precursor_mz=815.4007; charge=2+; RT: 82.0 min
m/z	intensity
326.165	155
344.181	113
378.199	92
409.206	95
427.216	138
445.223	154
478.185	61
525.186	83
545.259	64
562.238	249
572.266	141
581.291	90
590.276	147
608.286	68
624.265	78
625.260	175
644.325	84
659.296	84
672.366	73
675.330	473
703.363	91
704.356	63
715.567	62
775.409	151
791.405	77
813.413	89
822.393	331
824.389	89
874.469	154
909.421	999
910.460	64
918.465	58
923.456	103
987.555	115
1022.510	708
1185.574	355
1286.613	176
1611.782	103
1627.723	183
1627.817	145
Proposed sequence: ETLTYLSFLEEER
How sure: 99%
Other candidates: none in contention
PTMs: none; Precursor error: -4.0 ppm; Matched intensity: 63%; Cleavages seen: 7 of 12; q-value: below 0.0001; Organism: Bos taurus
Fragment ions:
326.165	155	b3-H2O
344.181	113	b3
378.199	92	internal LTY
409.206	95	unassigned
427.216	138	b4-H2O
445.223	154	b4
478.185	61	unassigned
525.186	83	unassigned
545.259	64	unassigned
562.238	249	y4
572.266	141	unassigned
581.291	90	unassigned
590.276	147	b5-H2O
608.286	68	b5
624.265	78	unassigned
625.260	175	unassigned
644.325	84	unassigned
659.296	84	unassigned
672.366	73	unassigned
675.330	473	y5
703.363	91	b6-H2O
704.356	63	unassigned
715.567	62	unassigned
775.409	151	unassigned
791.405	77	unassigned
813.413	89	unassigned
822.393	331	y6
824.389	89	unassigned
874.469	154	unassigned
909.421	999	y7
910.460	64	unassigned
918.465	58	unassigned
923.456	103	unassigned
987.555	115	unassigned
1022.510	708	y8
1185.574	355	y9
1286.613	176	y10
1611.782	103	unassigned
1627.723	183	unassigned
1627.817	145	unassigned

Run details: Sample origin: Bos taurus. The proteins underwent trypsin digestion. Note that the instrument was timsTOF Pro.